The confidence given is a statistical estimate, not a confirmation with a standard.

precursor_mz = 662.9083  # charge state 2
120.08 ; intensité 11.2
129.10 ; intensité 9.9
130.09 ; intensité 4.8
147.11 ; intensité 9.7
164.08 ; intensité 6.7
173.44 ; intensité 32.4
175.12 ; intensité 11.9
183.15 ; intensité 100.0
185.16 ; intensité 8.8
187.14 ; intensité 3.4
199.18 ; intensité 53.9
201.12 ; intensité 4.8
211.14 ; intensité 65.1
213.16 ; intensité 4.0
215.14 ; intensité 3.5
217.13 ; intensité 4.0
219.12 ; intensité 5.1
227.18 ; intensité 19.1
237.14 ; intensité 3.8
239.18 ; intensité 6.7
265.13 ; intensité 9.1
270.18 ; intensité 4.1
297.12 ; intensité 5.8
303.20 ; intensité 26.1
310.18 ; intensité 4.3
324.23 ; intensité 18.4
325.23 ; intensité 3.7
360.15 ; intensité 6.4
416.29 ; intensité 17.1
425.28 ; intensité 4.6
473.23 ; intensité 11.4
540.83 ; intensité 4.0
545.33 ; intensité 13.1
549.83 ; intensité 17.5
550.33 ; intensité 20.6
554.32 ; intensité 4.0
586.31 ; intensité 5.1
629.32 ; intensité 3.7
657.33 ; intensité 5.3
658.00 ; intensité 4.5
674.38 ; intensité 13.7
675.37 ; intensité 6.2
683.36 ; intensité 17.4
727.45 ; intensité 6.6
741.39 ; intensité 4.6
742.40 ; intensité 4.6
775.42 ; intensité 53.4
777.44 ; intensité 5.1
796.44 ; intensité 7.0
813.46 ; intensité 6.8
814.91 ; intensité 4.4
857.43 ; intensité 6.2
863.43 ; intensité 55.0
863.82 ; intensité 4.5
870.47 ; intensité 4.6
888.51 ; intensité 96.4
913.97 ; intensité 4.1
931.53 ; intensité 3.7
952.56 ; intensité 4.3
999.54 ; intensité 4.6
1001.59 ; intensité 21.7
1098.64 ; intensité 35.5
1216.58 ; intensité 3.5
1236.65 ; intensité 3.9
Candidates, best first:
#1 ILPILTEEIK(+27.99)K | probable, 90%
Elemental formula: C62H109N13O18
Calculated mass: 1323.8014 Da
Intensity explained: 68%
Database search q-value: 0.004
Protein: Electron transfer flavoprotein FAD-binding domain protein (etfA, D5RDU7)
Precursor neutral mass: 1323.802 Da
Fragment assignments: 183.15: internal-LP-CO | 888.51: y7 | 211.14: internal-LP | 199.18: a2 | 775.42: y6 | 1098.64: y9 | 303.20: y2 | 1001.59: y8 | 550.33: y9++ 13C | 227.18: b2 | 324.23: b3 | 549.83: y9++ | 683.36: internal-PILTEE | 416.29: y3 | 674.38: y5 | 545.33: y4 | 473.23: internal-LTEE | 129.10: y1-H2O | 147.11: y1 | 130.09: y1-NH3 | 270.18: internal-IK(+27.99) | 554.32: internal-PILTE | 215.14: internal-LT | 187.14: internal-LT-CO

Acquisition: The biological material was derived from Fusobacterium nucleatum subsp. nucleatum ATCC 23726. Proteolysis: trypsin. Precursors were fragmented using HCD; instrument: Orbitrap Fusion.